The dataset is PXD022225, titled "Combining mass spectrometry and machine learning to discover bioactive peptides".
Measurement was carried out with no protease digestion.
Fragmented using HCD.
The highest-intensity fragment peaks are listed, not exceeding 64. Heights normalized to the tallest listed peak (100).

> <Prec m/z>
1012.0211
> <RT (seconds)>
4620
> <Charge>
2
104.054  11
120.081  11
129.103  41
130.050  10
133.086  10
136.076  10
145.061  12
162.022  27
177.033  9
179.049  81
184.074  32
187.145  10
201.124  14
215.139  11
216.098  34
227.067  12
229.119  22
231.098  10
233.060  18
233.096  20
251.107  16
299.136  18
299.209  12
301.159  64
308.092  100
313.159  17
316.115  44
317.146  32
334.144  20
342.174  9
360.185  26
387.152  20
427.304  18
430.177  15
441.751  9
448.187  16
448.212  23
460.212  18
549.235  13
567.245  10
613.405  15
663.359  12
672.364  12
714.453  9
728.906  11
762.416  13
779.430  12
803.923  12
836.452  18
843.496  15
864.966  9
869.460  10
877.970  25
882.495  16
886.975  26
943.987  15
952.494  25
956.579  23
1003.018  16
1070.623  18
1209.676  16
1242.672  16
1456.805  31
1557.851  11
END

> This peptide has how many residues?
19 residues long.

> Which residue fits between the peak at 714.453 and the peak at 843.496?
Peak-to-peak difference 129.043; matches glutamate (E), residue mass 129.043.

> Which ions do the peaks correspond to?
imm M at 104.05, y2-H2O at 233.10, y2 at 251.11, TNT-H2O internal at 299.14, b3 at 299.21, TNT internal at 317.15, y3-H2O at 334.14, b4 at 427.30, y4-H2O at 448.19, y5-H2O at 549.24, y5 at 567.25, b6 at 613.41, b13-H2O^2+ at 663.36, b13^2+ at 672.36, b7 at 714.45, b14^2+ at 728.91, b15^2+ at 779.43, b16^2+ at 836.45, b8 at 843.50, b17-H2O^2+ at 877.97, b17^2+ at 886.98, b18-NH3^2+ at 943.99, b18^2+ at 952.49, b9 at 956.58, p-H2O^2+ at 1003.02, b10 at 1070.62, b12 at 1242.67, b14 at 1456.81, b15 at 1557.85

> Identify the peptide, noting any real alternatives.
{"KGIKSVTELNGDTITNTMT": 0.99}

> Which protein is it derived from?
Fatty acid-binding protein, liver (Fabp1, P12710), residues 96 to 114.

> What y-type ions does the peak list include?
y2 and y5.